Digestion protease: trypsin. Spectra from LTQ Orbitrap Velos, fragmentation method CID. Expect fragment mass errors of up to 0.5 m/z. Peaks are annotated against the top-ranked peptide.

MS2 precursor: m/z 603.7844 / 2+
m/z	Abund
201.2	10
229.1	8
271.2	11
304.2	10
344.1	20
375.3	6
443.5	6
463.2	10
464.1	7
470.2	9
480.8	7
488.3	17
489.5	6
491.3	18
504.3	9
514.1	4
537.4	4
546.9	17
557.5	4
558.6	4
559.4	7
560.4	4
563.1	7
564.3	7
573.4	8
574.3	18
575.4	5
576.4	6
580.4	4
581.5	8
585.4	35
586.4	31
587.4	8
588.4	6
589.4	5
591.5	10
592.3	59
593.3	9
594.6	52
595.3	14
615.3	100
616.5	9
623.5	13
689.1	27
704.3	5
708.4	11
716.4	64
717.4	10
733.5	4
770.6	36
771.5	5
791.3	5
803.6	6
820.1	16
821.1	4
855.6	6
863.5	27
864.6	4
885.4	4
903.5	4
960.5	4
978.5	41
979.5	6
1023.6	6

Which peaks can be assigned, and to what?
y2 +ER 304.2, y5 +PVD 615.3, y6 +T 716.4, y7 +F 863.5, y8 +D 978.5, b2 +DL 229.1, b3 +D 344.1, b4 +F 491.3, b5 +T 592.3, b8 +PVD 903.5, y8-H2O 960.5, b5-H2O 574.3, b8-H2O 885.4, a2 201.2, a4 463.2, precursor-H2O++ 594.6, b5-H2O M+1 575.4, b5 M+1 593.3, y5 M+1 616.5, y6 M+1 717.4, y7 M+1 864.6, y8 M+1 979.5

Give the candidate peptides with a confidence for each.
DLDFTPVDER (secure)

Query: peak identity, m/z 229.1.
The signal at m/z 229.1 is annotated b2: the first 2 residues (DL), charge 1+.